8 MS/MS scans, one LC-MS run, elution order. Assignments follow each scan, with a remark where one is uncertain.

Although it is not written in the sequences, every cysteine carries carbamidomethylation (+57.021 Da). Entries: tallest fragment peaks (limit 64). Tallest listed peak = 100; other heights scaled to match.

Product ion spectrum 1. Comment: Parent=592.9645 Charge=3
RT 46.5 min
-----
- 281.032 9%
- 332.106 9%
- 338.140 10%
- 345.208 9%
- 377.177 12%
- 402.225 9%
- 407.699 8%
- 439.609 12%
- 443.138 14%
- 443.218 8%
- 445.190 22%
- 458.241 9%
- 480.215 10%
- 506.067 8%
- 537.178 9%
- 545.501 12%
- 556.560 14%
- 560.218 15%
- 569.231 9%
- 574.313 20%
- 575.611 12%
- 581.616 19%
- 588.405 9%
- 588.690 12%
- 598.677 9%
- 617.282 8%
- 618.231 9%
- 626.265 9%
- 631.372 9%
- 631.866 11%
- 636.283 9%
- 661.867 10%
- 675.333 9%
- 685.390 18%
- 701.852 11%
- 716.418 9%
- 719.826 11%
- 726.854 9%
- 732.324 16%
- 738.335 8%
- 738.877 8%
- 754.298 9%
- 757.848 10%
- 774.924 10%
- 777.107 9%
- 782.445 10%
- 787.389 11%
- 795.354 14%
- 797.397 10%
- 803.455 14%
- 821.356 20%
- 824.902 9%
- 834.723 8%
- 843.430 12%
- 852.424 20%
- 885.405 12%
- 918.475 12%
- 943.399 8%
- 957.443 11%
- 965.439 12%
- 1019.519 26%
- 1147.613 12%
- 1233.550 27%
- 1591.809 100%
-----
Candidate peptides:
#1 GQTDDLKTDSEIDLVK [fairly confident, 90%]
Molecular formula: C74H125N19O31; Precursor mass error: -4.1 ppm; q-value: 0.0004; Order taken from the database: G1-Q2, T3-L6, E11-K16
Assigned peaks: y6 (716.418) | y7 (803.455) | y7 2+ (402.225) | y8 (918.475) | y9 (1019.519) | y10 (1147.613) | y10 2+ (574.313) | y14 (1591.809) | y14-H2O 2+ (787.389) | b14-NH3 2+ (757.848) | internal TDD (332.106) | internal TDDL (445.190)

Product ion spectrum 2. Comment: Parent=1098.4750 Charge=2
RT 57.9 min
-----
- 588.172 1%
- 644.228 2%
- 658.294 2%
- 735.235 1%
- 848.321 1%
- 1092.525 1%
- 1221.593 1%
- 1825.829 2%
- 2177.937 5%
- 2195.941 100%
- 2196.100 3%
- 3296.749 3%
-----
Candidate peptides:
#1 [Gln->pyro-Glu]-QGSDGCFIQQGTLYHNEMK [fairly confident, 90%]
Molecular formula: C93H138N26O32S2; Precursor mass error: -2.6 ppm; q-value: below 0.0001; Order taken from the database: Q1-D4, G5-C6, G11-Y14, H15-K19
Assigned peaks: y5 (658.294) | y9 (1092.525) | y15 (1825.829) | b6 (588.172) | b7 (735.235) | b8 (848.321) | precursor (2195.941)

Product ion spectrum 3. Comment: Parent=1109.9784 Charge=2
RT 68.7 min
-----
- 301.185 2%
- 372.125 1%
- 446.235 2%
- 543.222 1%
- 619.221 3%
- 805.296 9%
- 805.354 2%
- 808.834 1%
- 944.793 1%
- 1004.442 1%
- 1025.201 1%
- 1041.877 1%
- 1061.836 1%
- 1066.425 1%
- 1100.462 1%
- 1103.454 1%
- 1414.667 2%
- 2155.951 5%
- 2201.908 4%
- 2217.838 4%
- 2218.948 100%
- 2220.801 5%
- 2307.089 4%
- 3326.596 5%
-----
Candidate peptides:
#1 DPQMM[Oxidation]WPYPYSQSQYPGK [tentative, 40%]
#2 DPQM[Oxidation]MWPYPYSQSQYPGK [doubtful, 20%]
Assigned peaks (top candidate): y3 (301.185) | y12 (1414.667) | b5 (619.221) | b6 (805.296) | precursor (2218.948)

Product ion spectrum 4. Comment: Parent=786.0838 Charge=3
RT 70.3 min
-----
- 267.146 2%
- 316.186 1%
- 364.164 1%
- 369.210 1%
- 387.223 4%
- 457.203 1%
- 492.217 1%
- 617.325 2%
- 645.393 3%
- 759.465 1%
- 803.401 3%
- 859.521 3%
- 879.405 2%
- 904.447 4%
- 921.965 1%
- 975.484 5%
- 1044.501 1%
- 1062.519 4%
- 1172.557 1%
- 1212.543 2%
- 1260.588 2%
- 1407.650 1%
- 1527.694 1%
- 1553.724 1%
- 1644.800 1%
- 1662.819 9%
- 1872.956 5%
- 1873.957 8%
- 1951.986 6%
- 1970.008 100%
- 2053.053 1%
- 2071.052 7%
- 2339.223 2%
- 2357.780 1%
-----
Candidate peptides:
#1 ATITPPLPEETDTMTLEQLKK [fairly confident, 90%]
Molecular formula: C103H174N24O36S; Precursor mass error: +2.2 ppm; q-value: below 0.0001; Order taken from the database: A1-I3, P6-L7, P8-M14, T15-L16, E17-K21
Assigned peaks: y5 (645.393) | y7 (859.521) | y14 (1662.819) | y16 (1872.956) | y17 (1970.008) | y18 (2071.052) | b4 (387.223) | y14-H2O (1644.800) | y17-H2O (1951.986) | y18-H2O (2053.053) | b4-H2O (369.210) | internal TIT (316.186) | y16 13C (1873.957)
Probable second peptide in the scan: FFSQSATWIEAER, charge 2, m/z 786.38; its peaks: y5 (617.325) | y6 (803.401) | y7 (904.447) | y8 (975.484) | y9 (1062.519)

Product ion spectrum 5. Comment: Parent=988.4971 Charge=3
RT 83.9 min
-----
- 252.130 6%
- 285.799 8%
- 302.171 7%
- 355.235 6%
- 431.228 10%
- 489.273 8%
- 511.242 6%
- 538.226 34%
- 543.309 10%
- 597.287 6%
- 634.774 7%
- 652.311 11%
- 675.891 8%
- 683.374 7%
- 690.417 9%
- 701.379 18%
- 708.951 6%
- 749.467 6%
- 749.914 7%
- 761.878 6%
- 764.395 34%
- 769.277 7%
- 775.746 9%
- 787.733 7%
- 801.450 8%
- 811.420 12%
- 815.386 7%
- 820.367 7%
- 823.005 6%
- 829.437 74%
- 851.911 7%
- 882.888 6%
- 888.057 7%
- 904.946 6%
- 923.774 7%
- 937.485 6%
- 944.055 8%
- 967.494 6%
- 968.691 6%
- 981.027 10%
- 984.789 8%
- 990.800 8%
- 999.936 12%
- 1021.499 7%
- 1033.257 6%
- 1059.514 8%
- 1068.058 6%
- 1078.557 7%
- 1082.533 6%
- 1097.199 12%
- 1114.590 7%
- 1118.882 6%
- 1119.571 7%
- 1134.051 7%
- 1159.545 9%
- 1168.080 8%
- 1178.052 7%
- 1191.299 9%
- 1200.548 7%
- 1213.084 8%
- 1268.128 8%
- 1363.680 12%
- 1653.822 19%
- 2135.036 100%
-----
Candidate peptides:
#1 STLQLSAQPGSLCGLSAVDQSVLIM[Oxidation]ESR [fairly confident, 90%]
Molecular formula: C123H211N35O45S2; Precursor mass error: -1.5 ppm; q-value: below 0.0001; Order taken from the database: S1-L3, Q4-L5, S6-A7, P9-S16, A17-V18, Q20-V22, M25-R28
Assigned peaks: y4 (538.226) | y6 (764.395) | y9 (1078.557) | y10 2+ (597.287) | y12 (1363.680) | y20 (2135.036) | b3 (302.171) | b5 (543.309) | b7 (701.379) | b8 (829.437) | y20-NH3 2+ (1059.514) | b7-H2O (683.374) | b8-H2O (811.420) | b17-H2O (1653.822)

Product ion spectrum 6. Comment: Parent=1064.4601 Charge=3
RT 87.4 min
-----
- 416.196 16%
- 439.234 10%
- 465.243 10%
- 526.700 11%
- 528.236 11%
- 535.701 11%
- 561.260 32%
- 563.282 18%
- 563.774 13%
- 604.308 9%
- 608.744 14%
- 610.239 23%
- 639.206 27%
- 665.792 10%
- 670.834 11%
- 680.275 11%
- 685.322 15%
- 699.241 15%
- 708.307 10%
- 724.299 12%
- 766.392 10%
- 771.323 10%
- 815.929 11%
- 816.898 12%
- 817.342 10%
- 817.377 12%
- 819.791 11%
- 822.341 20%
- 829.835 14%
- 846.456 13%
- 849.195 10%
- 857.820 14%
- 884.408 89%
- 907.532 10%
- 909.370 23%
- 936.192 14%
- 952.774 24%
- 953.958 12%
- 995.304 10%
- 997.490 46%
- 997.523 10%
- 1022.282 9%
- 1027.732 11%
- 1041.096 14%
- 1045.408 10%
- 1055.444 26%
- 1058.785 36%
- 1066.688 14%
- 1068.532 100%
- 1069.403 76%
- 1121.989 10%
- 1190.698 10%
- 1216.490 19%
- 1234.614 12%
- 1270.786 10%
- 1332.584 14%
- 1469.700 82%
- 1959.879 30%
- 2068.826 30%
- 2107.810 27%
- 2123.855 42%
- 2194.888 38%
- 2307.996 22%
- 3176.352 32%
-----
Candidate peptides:
#1 QVDAGGDQIIAGVNMYDDIFCSNM[Oxidation]DANNK [fairly confident, 85%]
Molecular formula: C131H203N37O50S3; Precursor mass error: -1.8 ppm; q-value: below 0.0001; Order taken from the database: Q1-G6, D7-Q8, G12-M15, Y16-I19, D25-K29
Assigned peaks: y5 (561.260) | y6 (708.307) | y7 (822.341) | y8 (909.370) | y9 (1069.403) | y10 (1216.490) | y10 2+ (608.744) | y18 (2123.855) | y19 (2194.888) | y20 (2307.996) | y23 2+ (1332.584) | b6 (528.236) | b8 (771.323) | b9 (884.408) | b10 (997.490) | b11 (1068.532) | b15 (1469.700) | y9-NH3 2+ (526.700) | precursor-NH3 3+ (1058.785)

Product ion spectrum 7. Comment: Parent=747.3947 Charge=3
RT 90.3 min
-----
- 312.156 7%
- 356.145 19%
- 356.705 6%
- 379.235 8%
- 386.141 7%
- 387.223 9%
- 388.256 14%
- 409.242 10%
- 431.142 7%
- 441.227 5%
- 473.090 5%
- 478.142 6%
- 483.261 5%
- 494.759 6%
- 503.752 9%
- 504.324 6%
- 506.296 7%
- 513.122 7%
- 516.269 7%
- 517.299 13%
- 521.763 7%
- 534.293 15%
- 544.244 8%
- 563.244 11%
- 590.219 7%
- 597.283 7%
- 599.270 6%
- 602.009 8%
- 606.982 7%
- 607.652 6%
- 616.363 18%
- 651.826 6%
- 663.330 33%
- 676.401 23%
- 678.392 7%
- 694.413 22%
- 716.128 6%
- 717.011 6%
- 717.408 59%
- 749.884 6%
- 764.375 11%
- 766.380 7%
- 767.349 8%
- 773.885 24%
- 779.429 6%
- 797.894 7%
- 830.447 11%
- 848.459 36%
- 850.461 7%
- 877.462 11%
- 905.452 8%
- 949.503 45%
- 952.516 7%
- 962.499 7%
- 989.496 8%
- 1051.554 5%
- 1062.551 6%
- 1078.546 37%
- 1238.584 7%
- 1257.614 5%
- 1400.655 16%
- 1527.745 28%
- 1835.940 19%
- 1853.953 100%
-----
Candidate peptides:
#1 ATITPPLPEEIETMTVEQLK [fairly confident, 90%]
Molecular formula: C99H166N22O34S; Precursor mass error: -1.6 ppm; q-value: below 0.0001; Order taken from the database: A1-T4, P5-L7, P8-I11, Q18-K20
Assigned peaks: y3 (388.256) | y4 (517.299) | y5 (616.363) | y6 (717.408) | y7 (848.459) | y8 (949.503) | y9 (1078.546) | y13 2+ (773.885) | y16 (1853.953) | b4 (387.223) | b7 (694.413) | y7-H2O (830.447) | y11-H2O 2+ (651.826) | y16-H2O (1835.940) | b7-H2O (676.401) | internal PEE (356.145) | internal ITPP (409.242) | internal PPLPE (534.293) | internal PPLPEE (663.330)

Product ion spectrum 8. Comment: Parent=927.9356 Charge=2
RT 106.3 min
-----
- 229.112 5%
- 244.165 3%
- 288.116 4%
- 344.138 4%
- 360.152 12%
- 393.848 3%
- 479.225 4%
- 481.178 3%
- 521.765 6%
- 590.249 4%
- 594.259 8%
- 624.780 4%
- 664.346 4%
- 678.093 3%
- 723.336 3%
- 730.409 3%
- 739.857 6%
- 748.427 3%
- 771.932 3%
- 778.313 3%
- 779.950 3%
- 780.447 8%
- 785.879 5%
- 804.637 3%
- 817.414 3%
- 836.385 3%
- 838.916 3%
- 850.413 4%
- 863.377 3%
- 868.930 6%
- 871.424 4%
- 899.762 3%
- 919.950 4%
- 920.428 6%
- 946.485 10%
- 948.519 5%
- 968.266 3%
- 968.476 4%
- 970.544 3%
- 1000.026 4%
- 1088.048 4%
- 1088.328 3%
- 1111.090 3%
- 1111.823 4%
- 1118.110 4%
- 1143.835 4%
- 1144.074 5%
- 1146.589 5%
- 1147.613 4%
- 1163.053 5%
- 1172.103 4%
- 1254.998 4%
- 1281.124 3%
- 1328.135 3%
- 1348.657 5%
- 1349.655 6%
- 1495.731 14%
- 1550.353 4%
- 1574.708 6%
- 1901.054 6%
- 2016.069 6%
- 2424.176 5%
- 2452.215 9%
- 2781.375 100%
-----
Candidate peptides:
#1 DLMFSDSITDLMELPK [fairly confident, 90%]
Molecular formula: C81H131N17O28S2; Precursor mass error: -12.1 ppm; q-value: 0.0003; Order taken from the database: D1-M3, S7-I8, T9-D10, L11-L14, P15-K16
Assigned peaks: y2 (244.165) | y6 (730.409) | y8 (946.485) | y10 (1146.589) | y12 (1348.657) | y13 (1495.731) | b3 (360.152) | b5 (594.259) | y9-NH3 2+ (521.765) | y13-NH3 2+ (739.857) | b7-H2O (778.313) | y12 13C (1349.655)

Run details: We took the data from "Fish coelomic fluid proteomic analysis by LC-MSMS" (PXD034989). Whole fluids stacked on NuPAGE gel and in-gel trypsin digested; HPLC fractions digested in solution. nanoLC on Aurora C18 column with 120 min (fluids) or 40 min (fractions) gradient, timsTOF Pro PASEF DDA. Digestion of the proteins employed trypsin. Which instrument? timsTOF Pro.